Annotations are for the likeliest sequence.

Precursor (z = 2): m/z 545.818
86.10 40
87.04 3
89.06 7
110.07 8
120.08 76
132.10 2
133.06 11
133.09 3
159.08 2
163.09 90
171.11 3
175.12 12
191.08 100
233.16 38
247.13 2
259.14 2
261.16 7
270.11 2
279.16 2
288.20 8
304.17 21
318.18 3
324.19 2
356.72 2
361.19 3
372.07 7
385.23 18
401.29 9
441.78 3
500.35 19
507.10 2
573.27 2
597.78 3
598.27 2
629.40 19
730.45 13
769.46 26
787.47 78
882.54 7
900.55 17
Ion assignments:
ion	m/z
y1	175.12
y2	288.20
y3	401.29
y4	500.35
y5	629.40
y6	730.45
y7	787.47
y8	900.55
b1	191.08
b2	304.17
b3	361.19
y6-18^2	356.72
y7-18	769.46
y7-18^2	385.23
y8-18	882.54
y8-18^2	441.78
b5-18	573.27
a1	163.09
internal GT	159.08
internal LG	171.11
imm(L/I)	86.10
imm(F)	120.08
Candidate sequences:
1) (carb)-FLGTEVLLR	99%
Formula: C50H83N13O14
From protein: RNA-binding protein 12B (RBM12B, Q8IXT5)
Position in protein: 465-473
Species: Homo sapiens
Measured neutral mass: 1089.621 Da

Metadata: Source organism: Homo sapiens. Digestion of the proteins employed trypsin. Ion dissociation was performed by HCD.